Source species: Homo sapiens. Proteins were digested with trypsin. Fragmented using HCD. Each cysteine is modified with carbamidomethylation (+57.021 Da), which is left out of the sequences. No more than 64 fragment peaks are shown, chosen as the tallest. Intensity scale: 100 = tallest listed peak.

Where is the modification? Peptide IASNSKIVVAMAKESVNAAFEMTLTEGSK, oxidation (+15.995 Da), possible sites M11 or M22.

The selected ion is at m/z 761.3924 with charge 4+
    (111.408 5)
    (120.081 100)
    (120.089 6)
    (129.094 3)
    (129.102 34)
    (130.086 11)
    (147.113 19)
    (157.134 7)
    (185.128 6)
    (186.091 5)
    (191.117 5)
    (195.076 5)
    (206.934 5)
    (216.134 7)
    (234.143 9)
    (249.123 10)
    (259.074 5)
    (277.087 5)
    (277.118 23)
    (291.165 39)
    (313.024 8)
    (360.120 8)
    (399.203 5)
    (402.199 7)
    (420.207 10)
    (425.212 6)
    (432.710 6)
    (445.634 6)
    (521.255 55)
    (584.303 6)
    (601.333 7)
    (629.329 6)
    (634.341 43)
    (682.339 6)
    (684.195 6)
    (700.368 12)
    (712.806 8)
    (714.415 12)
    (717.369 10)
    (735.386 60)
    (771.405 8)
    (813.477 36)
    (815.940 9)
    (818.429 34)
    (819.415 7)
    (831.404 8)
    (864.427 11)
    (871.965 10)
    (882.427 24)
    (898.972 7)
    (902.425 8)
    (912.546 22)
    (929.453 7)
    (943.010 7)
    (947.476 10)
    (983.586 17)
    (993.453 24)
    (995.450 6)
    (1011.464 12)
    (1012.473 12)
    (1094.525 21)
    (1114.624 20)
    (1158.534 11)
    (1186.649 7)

Putting the modification on M22 matches y8 at 882.427, y9 at 1011.464 and b11 at 1114.624; putting it on M11 does not. The modified residue is M22: IASNSKIVVAMAKESVNAAFEM(ox)TLTEGSK.

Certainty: 99%
Fragment matches: immonium F 120.081; y1-H2O 129.102; y1-NH3 130.086; y1 147.113; a2 157.134; b2 185.128; y2-H2O 216.134; y2 234.143; internal FE-CO 249.123; internal FE 277.118; y3 291.165; y4-H2O 402.199; y4 420.207; y8-H2O²⁺ 432.710; y5 521.255; b6-NH3 584.303; b6 601.333; y6 634.341; b7 714.415; y7-H2O 717.369; y7 735.386; b8 813.477; y8-CH4SO 818.429; b17²⁺ 871.965; y8 882.427; b18-NH3²⁺ 898.972; b9 912.546; y17²⁺ 929.453; b19²⁺ 943.010; b10 983.586; y9-H2O 993.453; y9 1011.464; y9 iso1 1012.473; b11 1114.624; y10 1158.534